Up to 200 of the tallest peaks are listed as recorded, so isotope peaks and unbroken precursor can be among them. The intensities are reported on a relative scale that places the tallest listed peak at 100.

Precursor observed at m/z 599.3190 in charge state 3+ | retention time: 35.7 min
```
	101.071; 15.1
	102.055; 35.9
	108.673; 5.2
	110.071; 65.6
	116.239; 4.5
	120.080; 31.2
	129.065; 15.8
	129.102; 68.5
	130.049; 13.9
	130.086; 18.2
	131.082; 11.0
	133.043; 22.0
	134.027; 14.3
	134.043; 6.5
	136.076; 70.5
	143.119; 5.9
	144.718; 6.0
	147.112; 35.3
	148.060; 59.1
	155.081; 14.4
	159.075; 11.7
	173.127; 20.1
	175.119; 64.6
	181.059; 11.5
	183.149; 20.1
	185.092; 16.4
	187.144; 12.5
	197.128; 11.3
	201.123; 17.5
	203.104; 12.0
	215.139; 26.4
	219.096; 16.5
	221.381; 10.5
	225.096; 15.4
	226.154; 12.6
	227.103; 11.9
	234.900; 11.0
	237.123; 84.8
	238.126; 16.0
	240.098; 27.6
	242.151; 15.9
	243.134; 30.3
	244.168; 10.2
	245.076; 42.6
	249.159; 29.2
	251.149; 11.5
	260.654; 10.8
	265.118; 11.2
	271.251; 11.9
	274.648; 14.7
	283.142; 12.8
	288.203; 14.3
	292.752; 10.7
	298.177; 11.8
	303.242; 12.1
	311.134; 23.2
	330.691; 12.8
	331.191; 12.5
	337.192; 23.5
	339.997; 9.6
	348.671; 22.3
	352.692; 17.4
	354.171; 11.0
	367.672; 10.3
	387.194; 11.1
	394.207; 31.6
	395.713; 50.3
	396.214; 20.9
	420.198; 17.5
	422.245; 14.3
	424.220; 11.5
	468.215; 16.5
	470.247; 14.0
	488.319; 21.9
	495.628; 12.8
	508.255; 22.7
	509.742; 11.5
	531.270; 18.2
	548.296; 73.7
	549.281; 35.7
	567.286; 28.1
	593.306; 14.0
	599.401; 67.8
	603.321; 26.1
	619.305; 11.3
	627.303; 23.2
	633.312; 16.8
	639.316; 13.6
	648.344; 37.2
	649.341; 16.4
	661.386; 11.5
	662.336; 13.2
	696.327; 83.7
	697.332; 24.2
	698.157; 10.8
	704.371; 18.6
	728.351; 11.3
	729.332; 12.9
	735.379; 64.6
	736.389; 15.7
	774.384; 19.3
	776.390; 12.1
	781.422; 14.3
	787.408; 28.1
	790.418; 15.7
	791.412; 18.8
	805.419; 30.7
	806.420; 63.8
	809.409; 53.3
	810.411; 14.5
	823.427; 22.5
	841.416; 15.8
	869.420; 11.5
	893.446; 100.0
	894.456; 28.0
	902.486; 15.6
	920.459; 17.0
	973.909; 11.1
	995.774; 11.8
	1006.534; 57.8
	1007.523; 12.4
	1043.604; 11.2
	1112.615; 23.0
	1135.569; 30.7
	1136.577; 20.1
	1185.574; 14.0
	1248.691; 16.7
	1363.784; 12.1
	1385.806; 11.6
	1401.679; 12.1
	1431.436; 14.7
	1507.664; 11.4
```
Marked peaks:
175.119: y1
288.203: y2
488.319: y4
648.344: y5
735.379: y6
806.420: y7
893.446: y8
1006.534: y9
1135.569: y10
226.154: b2
548.296: b5
274.648: b5++
661.386: b6
790.418: b7
395.713: b7++
337.192: b3-NH3
394.207: b4-NH3
531.270: b5-NH3
387.194: b7-NH3++
593.306: p-H2O+++
283.142: internal PQG
420.198: internal PQGH
101.071: Q immonium
102.055: E immonium
110.071: H immonium
133.043: C(cam) immonium
396.214: b7++ isotope
736.389: y6 isotope
894.456: y8 isotope
1136.577: y10 isotope
Shortlist:
1. KPQGHIELSASC[Carbamidomethyl]SILR | secure, 99%
Modified residues: carbamidomethylation on C12
Formula: C76H130N24O24S
Precursor error: -3.3 ppm
Intensity explained: 33%
Bonds covered: 11 of 15
Measured neutral mass: 1794.935 Da

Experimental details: The sample: run type: standard. The peptide ions were fragmented by HCD. No biological sample was used; the peptides were synthesised.